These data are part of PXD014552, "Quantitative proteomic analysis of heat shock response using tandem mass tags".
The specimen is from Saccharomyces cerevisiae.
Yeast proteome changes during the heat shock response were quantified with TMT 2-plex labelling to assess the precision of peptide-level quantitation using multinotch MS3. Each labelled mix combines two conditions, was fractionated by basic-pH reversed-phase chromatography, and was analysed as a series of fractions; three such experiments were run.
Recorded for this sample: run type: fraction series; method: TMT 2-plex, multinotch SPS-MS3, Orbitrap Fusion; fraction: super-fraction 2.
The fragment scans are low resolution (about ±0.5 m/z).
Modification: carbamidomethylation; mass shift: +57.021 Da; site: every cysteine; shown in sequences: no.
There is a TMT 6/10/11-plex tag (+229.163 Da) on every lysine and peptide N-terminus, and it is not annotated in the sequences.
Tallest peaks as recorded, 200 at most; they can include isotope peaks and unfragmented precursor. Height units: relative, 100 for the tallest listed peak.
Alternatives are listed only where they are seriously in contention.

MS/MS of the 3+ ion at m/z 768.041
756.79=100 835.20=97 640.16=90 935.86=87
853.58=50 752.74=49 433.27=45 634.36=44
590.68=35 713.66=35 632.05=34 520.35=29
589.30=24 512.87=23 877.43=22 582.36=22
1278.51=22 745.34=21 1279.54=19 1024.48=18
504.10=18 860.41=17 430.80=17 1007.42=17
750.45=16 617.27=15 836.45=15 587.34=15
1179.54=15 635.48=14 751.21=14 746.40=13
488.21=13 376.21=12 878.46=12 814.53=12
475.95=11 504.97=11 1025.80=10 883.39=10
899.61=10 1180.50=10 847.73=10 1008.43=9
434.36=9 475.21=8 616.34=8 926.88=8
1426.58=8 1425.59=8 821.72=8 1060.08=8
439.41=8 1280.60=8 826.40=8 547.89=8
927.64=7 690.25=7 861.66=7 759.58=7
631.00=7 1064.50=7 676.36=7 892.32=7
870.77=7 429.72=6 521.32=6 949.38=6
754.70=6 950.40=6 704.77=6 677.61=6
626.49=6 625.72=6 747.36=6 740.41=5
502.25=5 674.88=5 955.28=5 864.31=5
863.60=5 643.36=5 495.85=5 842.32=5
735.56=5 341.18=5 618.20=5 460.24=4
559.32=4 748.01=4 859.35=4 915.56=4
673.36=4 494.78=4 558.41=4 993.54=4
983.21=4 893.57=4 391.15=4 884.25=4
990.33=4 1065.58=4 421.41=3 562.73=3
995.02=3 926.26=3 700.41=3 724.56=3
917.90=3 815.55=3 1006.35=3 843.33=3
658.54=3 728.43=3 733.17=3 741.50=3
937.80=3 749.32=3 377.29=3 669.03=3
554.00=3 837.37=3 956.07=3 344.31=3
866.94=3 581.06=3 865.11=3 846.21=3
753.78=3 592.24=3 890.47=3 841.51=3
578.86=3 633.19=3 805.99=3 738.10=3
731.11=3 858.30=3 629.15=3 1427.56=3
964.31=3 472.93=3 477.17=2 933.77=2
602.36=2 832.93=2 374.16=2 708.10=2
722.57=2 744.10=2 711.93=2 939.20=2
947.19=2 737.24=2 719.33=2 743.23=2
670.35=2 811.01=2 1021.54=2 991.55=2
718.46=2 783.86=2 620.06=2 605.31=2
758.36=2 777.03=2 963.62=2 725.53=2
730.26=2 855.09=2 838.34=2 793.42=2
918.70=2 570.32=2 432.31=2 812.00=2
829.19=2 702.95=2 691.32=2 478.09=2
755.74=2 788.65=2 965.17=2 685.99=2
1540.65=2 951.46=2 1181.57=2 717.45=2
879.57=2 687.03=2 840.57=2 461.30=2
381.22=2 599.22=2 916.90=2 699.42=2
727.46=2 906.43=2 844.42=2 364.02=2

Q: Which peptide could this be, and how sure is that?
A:
  MDISCIDDVFNENSGK (confidence 99%)

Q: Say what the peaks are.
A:
- 376.21: y1
- 433.27: y2
- 520.35: y3
- 634.36: y4
- 877.43: y6
- 1024.48: y7
- 512.87: y7++
- 589.30: b3
- 676.36: b4
- 836.45: b5
- 949.38: b6
- 475.21: b6++
- 1064.50: b7
- 1179.54: b8
- 590.68: b8++
- 1278.51: b9
- 640.16: b9++
- 1425.59: b10
- 713.66: b10++
- 835.20: b12++
- 935.86: b14++
- 616.34: y4-H2O
- 617.27: y4-NH3
- 745.34: y5-H2O
- 860.41: y6-NH3
- 1007.42: y7-NH3
- 377.29: y1 iso1
- 434.36: y2 iso1
- 521.32: y3 iso1
- 618.20: y4-NH3 iso1
- 635.48: y4 iso1
- 837.37: b5 iso1
- 878.46: y6 iso1
- 1008.43: y7-NH3 iso1
- 1065.58: b7 iso1
- 1180.50: b8 iso1
- 1279.54: b9 iso1
- 1426.58: b10 iso1